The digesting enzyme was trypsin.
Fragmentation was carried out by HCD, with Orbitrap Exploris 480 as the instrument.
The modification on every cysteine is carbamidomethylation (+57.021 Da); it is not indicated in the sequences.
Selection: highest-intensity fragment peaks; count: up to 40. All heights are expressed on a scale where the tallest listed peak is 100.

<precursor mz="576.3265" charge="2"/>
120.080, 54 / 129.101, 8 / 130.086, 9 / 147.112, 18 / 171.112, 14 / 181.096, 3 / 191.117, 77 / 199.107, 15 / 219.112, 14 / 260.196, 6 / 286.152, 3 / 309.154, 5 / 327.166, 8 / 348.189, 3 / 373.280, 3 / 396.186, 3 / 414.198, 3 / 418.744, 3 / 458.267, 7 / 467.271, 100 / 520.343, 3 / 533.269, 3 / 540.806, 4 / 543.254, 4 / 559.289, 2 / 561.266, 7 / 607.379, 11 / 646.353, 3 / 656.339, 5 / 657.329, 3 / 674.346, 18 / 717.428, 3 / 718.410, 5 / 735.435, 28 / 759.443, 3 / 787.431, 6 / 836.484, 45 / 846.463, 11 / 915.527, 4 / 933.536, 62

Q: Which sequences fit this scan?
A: AFPTQSFLIK
Certainty: 99%

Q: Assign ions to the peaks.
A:
147.112  y1
260.196  y2
373.280  y3
520.343  y4
607.379  y5
735.435  y6
836.484  y7
418.744  y7++
933.536  y8
467.271  y8++
540.806  y9++
219.112  b2
129.101  y1-H2O
130.086  y1-NH3
717.428  y6-H2O
718.410  y6-NH3
915.527  y8-H2O
458.267  y8-H2O++
191.117  a2
171.112  internal PT-CO
181.096  internal PT-H2O
199.107  internal PT
309.154  internal PTQ-H2O
327.166  internal PTQ
348.189  internal SFL
414.198  internal PTQS
561.266  internal PTQSF
674.346  internal PTQSFL
120.080  immonium F

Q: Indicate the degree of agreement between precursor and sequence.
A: Error -0.2 ppm vs. calculated m/z 576.3266.